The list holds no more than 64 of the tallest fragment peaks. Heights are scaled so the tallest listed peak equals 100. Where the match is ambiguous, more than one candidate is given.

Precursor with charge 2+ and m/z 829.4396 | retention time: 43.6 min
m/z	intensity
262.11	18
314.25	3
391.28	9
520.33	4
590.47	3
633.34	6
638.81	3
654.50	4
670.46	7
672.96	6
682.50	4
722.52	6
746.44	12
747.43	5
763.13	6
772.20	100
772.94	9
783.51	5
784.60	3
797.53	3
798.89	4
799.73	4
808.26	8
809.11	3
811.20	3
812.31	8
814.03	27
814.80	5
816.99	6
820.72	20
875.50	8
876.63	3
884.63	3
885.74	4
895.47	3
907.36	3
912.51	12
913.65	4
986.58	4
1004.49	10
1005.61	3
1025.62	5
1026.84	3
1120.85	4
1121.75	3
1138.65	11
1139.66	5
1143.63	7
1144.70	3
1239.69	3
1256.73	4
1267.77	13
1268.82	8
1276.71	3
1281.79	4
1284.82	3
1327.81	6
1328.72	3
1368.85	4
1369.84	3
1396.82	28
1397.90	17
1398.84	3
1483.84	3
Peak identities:
* 262.11 = y2
* 391.28 = y3
* 520.33 = y4
* 633.34 = y5
* 746.44 = y6
* 875.50 = y7
* 1004.49 = y8
* 672.96 = y11++
* 722.52 = y12++
* 772.20 = y13++
* 314.25 = b3
* 654.50 = b6
* 783.51 = b7
* 912.51 = b8
* 1025.62 = b9
* 1138.65 = b10
* 1267.77 = b11
* 1396.82 = b12
* 1483.84 = b13
* 986.58 = y8-H2O
* 1143.63 = y9-NH3
* 1256.73 = y10-NH3
* 1327.81 = y11-NH3
* 895.47 = b8-NH3
* 1239.69 = a11
* 1368.85 = a12
* 820.72 = parent-H2O++
* 747.43 = y6 iso1
* 784.60 = b7 iso1
* 876.63 = y7 iso1
* 913.65 = b8 iso1
* 1005.61 = y8 iso1
* 1139.66 = b10 iso1
* 1144.70 = y9-NH3 iso1
* 1268.82 = b11 iso1
* 1328.72 = y11-NH3 iso1
* 1397.90 = b12 iso1
Candidates, best first:
1) DVVALREELIEESR [0.99]
PTMs: none
Molecular formula: C70H120N20O26
Explained intensity: 72%
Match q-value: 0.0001
Taxon: Trypanosoma brucei
Order not fixed by the main ion series: A4-R6

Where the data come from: The origin of the sample is Trypanosoma brucei brucei TREU927. Conditions of this sample: strain: TREU927; material: affinity-purified mitoribosomal small subunit assembly intermediate. The digest was prepared with trypsin. Data were collected on LTQ Orbitrap Elite. Fragments were measured at unit resolution, so match them within 0.5 m/z.